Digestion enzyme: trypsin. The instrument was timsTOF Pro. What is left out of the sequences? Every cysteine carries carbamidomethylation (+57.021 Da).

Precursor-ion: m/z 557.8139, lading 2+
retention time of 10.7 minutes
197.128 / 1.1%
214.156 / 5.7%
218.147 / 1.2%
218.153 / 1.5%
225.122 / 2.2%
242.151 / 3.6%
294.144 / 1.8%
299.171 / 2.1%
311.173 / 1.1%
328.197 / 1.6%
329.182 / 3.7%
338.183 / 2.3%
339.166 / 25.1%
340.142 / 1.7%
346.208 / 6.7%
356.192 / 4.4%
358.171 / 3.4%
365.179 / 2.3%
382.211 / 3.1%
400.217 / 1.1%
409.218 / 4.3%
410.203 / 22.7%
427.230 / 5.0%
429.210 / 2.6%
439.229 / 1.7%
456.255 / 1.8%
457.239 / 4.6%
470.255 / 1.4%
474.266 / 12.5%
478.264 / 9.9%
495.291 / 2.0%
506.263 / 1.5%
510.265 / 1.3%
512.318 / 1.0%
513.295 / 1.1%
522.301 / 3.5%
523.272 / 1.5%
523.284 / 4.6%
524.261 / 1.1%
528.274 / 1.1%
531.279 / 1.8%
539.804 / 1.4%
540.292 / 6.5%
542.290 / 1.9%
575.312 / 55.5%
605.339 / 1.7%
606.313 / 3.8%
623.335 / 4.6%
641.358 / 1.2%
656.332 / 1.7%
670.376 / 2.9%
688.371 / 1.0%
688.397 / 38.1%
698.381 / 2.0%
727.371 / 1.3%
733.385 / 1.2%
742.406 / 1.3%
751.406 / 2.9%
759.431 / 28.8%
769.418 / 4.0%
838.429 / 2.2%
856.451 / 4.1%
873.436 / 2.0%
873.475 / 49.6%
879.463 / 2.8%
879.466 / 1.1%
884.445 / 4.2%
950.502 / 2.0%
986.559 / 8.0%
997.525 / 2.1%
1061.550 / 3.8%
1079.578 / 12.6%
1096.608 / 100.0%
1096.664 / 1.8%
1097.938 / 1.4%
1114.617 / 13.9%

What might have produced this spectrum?
QLNALTQQAK
Match confidence: 99%

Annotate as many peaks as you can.
214.156 a2
218.147 y2
225.122 b2-NH3
242.151 b2
299.171 internal LNA
328.197 a3
329.182 y3-NH3
338.183 b3-H2O
339.166 b3-NH3
346.208 y3
356.192 b3
358.171 internal TQQ
400.217 internal NALT
409.218 b4-H2O
410.203 b4-NH3
427.230 b4
429.210 internal TQQA
456.255 y4-H2O
457.239 y4-NH3
474.266 y4
522.301 b5-H2O
523.284 b5-NH3
575.312 y5
641.358 b6
688.397 y6
742.406 y7-NH3
751.406 b7-H2O
759.431 y7
769.418 b7
856.451 y8-NH3
873.475 y8
879.466 b8-H2O
950.502 b9-H2O
986.559 y9
1114.617 prec

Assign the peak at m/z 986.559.
The signal at m/z 986.559 is annotated y9: the last 9 residues (LNALTQQAK), charge 1+.

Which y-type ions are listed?
y2, y3, y4, y5, y6, y7, y8 and y9.

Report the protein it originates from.
Uncharacterized protein (Amuc_1213, B2URF3), residues 60 to 69.

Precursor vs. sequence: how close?
Error -0.9 ppm vs. calculated m/z 557.8144.